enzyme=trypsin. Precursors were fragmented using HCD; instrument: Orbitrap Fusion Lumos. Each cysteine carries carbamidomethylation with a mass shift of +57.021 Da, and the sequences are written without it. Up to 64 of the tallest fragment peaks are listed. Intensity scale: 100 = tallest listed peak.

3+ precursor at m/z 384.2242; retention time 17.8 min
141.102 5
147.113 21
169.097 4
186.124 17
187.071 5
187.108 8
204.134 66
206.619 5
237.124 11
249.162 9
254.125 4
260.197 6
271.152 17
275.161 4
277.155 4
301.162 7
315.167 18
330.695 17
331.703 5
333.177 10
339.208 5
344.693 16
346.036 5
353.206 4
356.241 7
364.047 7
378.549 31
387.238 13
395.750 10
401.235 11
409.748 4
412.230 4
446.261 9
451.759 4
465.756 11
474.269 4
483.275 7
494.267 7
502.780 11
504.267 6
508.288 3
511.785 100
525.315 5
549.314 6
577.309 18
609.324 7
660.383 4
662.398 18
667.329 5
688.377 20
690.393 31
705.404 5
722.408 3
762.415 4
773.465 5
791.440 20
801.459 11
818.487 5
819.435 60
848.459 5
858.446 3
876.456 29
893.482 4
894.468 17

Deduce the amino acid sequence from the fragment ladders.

The precursor ion at m/z 384.2242 carries charge 3+, so its neutral mass is 1149.651 Da.

Here is the y series, read from the C-terminus and starting from water plus a proton (19.018):
y1 147.113: +128.095 = K
y2 204.134: +57.021 = G
y3 333.177: +129.043 = E
y4 446.261: +113.084 = L/I
y5 609.324: +163.063 = Y
y6 722.408: +113.084 = L/I
Delta (MH+ - last y): 428.25 = a gap (residues unknown)

Starting from a proton (1.007), the b series reads from the N-terminus:
b2 186.124: +185.117 = a gap that fits G + K (order open)
b ion 705.404: +519.280 = a gap (residues unknown)
b ion 818.487: +113.083 = L/I
Subtracting water and the last b ion from MH+: 314.16 = a gap that fits K + W (order open)

Given the precursor mass, the b ion at 186.124 and the y ion at 722.408 break bonds that are 243.13 apart: a gap that fits D + K, or R + S (order open)

Putting the steps together: [185.117 Da][243.13 Da]LYLEGK. This is not a full sequence. L = Leu or Ile.

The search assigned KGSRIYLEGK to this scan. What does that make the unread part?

Gap 185.117 -> KG (185.116)
Gap 243.13 -> SR (243.133)
Calculated mass 1149.651 Da; observed 1149.651 Da.

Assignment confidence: confident
Peak labels:
mz,ion
511.79,y9^2
204.13,y2
378.55,p-NH3^3
147.11,y1
688.38,b6-NH3
315.17,y3-H2O
186.12,b2
344.69,b6-NH3^2
401.24,b7-NH3^2
801.46,b7-NH3
502.78,b9^2
465.76,b8-NH3^2
333.18,y3
249.16,internal IY-CO
446.26,y4
187.11,y2-NH3
483.28,y8^2
301.16,internal GSR
494.27,b9-NH3^2
609.32,y5
705.40,b6
525.32,b5-NH3
206.62,b4-NH3^2
818.49,b7
187.07,internal EG
353.21,b6^2
409.75,b7^2
277.16,internal IY
412.23,b4-NH3
169.10,b2-NH3
474.27,b8^2
722.41,y6